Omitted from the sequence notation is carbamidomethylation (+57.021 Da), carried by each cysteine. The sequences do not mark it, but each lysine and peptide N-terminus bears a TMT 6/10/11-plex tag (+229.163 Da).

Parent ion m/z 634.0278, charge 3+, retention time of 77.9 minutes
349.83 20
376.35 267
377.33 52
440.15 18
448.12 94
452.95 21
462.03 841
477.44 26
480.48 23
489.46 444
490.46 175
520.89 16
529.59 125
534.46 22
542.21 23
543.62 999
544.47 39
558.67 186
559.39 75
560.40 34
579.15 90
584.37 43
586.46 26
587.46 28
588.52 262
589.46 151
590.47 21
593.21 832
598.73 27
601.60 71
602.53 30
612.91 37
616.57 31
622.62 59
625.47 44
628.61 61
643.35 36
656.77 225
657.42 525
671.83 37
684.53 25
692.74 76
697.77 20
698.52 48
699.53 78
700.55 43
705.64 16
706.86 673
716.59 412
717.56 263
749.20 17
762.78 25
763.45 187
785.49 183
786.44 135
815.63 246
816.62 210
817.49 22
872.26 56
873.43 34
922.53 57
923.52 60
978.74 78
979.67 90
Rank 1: SQNPEHYVQVLK, 99%
Modified residues: only the fixed ones
Molecular formula: C80[13C]8H140N20[15N]2O24
Precursor mass error: -0.2 ppm
Bonds covered: 8 of 11
Fragment assignments:
349.83 20 none
376.35 267 y1
377.33 52 y1 M+1
440.15 18 none
448.12 94 y9+++
452.95 21 none
462.03 841 b6++
477.44 26 none
480.48 23 none
489.46 444 y2
490.46 175 y2 M+1
520.89 16 none
529.59 125 none
534.46 22 none
542.21 23 none
543.62 999 b7++
544.47 39 none
558.67 186 y7++
559.39 75 b3
560.40 34 b3 M+1
579.15 90 none
584.37 43 none
586.46 26 none
587.46 28 none
588.52 262 y3
589.46 151 none
590.47 21 none
593.21 832 b8++
598.73 27 none
601.60 71 none
602.53 30 none
612.91 37 none
616.57 31 none
622.62 59 none
625.47 44 none
628.61 61 none
643.35 36 none
656.77 225 b9++
657.42 525 none
671.83 37 none
684.53 25 none
692.74 76 none
697.77 20 none
698.52 48 y4-H2O
699.53 78 y4-NH3
700.55 43 y4-NH3 M+1
705.64 16 none
706.86 673 b10++
716.59 412 y4
717.56 263 none
749.20 17 none
762.78 25 none
763.45 187 none
785.49 183 b5
786.44 135 none
815.63 246 y5
816.62 210 none
817.49 22 none
872.26 56 none
873.43 34 none
922.53 57 b6
923.52 60 none
978.74 78 y6
979.67 90 none

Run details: Source species: Homo sapiens. Conditions of this sample: run type: fraction series; strain: Jurkat; material: cells; health: T-cell acute lymphoblastic leukemia cell line; time: 4 hours; tmt channels: vehicle (DMSO) x3, ALV1 1 µM, ALV2 1 µM; fraction: 15. Enzyme: trypsin. The measurements used Orbitrap Fusion Lumos as the mass spectrometer and CID for fragmentation. Fragment m/z values are accurate only to about 0.5.